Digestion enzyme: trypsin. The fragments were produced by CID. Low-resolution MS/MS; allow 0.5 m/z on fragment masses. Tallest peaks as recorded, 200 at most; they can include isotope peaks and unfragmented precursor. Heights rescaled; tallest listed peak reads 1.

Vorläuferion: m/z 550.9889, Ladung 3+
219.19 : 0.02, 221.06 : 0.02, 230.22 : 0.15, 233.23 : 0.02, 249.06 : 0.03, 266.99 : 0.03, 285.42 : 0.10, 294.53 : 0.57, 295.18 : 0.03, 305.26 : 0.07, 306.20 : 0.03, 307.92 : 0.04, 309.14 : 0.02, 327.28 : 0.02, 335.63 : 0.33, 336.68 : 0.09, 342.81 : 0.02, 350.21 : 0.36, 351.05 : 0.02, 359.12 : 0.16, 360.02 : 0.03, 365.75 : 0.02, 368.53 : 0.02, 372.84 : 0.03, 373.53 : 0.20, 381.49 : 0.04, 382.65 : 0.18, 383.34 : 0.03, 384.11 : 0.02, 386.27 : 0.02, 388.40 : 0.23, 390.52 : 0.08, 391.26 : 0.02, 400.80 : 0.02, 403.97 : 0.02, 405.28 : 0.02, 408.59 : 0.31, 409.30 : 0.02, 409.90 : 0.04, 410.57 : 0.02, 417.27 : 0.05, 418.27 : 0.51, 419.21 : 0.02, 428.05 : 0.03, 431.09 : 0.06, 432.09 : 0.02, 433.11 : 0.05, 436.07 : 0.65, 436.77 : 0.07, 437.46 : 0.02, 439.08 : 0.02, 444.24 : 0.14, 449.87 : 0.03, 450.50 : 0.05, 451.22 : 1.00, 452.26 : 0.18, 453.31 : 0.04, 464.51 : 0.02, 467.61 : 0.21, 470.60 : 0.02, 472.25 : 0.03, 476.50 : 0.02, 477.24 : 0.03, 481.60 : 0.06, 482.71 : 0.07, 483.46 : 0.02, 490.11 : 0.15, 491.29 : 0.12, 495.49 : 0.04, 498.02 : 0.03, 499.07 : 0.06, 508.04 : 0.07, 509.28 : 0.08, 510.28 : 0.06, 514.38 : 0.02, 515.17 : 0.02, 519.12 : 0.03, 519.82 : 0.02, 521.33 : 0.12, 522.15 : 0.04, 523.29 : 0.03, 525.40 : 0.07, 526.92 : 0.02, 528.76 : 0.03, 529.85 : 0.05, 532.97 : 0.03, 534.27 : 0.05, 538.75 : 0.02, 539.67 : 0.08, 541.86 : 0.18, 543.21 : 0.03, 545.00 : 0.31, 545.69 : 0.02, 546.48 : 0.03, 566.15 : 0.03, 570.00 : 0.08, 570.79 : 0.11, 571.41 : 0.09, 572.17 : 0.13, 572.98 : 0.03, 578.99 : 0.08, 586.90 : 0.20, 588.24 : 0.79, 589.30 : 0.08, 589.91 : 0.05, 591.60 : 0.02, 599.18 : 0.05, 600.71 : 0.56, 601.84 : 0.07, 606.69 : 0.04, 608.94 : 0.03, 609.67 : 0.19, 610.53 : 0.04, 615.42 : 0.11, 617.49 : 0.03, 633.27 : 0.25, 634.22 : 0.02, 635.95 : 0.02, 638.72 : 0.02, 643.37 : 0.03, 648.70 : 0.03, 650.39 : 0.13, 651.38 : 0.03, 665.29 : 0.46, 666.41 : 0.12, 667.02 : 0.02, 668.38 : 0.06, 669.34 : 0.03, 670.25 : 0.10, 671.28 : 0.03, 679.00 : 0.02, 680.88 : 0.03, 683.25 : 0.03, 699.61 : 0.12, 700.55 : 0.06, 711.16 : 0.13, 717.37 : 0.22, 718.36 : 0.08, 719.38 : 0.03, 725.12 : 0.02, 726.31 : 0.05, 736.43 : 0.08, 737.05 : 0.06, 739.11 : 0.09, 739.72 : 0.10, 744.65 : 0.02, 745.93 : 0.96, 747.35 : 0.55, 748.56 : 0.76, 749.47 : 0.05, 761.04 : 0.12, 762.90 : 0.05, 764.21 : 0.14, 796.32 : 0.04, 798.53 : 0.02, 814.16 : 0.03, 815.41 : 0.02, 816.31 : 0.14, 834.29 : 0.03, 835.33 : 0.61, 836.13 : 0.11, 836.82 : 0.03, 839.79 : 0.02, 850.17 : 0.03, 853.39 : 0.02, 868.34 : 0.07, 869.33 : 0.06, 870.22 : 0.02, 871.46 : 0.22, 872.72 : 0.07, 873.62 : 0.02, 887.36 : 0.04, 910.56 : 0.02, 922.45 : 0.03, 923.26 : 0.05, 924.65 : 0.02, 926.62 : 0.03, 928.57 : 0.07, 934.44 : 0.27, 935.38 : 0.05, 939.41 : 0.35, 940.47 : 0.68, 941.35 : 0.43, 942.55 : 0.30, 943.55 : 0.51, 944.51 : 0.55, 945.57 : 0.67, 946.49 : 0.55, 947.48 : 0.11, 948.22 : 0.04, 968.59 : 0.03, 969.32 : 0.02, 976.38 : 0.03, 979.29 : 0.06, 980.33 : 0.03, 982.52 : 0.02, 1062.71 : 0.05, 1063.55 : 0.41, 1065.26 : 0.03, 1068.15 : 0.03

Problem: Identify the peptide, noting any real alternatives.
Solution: [iTRAQ8plex]-LQSMAVEHK[iTRAQ8plex], 99%

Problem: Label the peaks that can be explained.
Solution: 451.22: y1; 588.24: y2; 717.37: y3; 359.12: y3++; 816.31: y4; 408.59: y4++; 444.24: y5++; 633.27: b3; 764.21: b4; 382.65: b4++; 835.33: b5; 934.44: b6; 467.61: b6++; 1063.55: b7; 600.71: b8++; 418.27: b1 or b5++; 545.00: parent-H2O+++; 452.26: y1 iso1; 589.30: y2 iso1; 634.22: b3 iso1; 718.36: y3 iso1; 935.38: b6 iso1

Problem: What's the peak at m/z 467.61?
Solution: m/z 467.61 is identified as b6++, representing the first 6 residues (LQSMAV), charge 2+.